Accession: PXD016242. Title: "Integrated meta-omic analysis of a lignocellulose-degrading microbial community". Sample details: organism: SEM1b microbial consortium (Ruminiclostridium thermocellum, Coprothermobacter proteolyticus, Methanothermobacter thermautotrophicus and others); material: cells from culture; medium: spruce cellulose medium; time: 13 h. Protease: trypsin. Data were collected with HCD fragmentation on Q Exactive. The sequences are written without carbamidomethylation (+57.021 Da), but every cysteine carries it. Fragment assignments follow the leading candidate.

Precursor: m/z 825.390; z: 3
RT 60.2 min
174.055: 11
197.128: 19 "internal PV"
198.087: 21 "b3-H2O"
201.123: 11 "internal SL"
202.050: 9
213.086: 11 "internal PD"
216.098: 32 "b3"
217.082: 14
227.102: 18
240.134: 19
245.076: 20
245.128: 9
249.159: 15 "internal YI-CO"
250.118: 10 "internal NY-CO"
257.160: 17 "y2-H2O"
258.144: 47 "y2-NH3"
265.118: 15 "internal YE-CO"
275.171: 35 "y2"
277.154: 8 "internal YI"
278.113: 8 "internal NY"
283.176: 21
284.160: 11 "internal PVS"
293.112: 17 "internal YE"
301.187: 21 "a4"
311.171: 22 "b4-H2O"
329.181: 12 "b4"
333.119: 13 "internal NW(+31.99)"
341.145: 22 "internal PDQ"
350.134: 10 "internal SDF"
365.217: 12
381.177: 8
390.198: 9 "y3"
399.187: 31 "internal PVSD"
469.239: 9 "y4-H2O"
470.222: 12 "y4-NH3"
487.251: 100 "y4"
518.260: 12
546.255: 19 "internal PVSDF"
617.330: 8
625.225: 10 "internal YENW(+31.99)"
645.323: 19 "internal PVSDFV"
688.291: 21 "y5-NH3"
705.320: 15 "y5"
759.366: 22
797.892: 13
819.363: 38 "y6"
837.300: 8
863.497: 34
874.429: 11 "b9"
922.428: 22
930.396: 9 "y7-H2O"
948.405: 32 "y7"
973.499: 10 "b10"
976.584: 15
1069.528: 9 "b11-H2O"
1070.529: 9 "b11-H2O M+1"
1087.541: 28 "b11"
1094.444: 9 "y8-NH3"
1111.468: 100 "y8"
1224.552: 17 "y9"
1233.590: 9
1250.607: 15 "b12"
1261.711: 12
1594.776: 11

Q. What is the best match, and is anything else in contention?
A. AGSLPVSDFVNYIYENW(+31.99)PDQK [fairly high, 90%]

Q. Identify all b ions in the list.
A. b3, b4, b9, b10, b11 and b12.

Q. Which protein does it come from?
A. Probable butyrate kinase (buk, B5Y8N0, Coprothermobacter proteolyticus), residues 223 to 243.

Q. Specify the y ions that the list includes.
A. y2, y3, y4, y5, y6, y7, y8 and y9.

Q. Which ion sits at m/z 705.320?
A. Assignment for m/z 705.320: y5, i.e. the last 5 residues (WPDQK), charge 1+.